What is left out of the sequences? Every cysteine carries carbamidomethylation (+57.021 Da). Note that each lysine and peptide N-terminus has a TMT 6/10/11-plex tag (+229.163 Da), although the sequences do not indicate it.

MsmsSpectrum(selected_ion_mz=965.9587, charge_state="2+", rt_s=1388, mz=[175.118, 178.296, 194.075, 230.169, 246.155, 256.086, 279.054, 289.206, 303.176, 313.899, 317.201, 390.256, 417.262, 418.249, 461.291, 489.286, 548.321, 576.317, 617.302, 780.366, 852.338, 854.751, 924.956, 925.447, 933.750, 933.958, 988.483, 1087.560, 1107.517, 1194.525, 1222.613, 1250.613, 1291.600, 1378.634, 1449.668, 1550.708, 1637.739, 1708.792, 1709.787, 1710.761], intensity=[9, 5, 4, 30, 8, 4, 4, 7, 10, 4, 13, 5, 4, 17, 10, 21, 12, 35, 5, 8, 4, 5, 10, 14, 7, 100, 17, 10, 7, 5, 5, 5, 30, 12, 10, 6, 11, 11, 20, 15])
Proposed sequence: STASPSNNVYSGGSM[Oxidation]AR
Chance of being right: 99%
Molecular formula: C75[13C]4H128N23[15N]O30S
Organism: Mus musculus
Observed mass: 1929.903 Da
Stretches of unproven order: P5-N8, S11-M15
Fragment assignments: y1 +R at 175.118; y2 +A at 246.155; b1 +S at 317.201; b2 +T at 418.249; b3 +A at 489.286; b4 +S at 576.317; b8 at 988.483; b9 +V at 1087.560; b10 +Y at 1250.613; y7-CH4SO at 617.302; y8-CH4SO at 780.366; y11-CH4SO at 1107.517; y13-CH4SO at 1291.600; y14-CH4SO at 1378.634; y15-CH4SO at 1449.668; y16-CH4SO at 1550.708; a1 at 289.206; a2 at 390.256; a3 at 461.291; a4 at 548.321; prec-CH4SO++ at 933.958; intact tag at 230.169

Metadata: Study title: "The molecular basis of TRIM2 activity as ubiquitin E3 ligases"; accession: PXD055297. Organisms in this study: Homo sapiens and Mus musculus. Sample details: method: TMT isobaric labelling, high pH reversed-phase fractionation, nanoLC-MS/MS DDA; fraction: fraction 7. The proteins underwent trypsin digestion. The fragments were produced by HCD.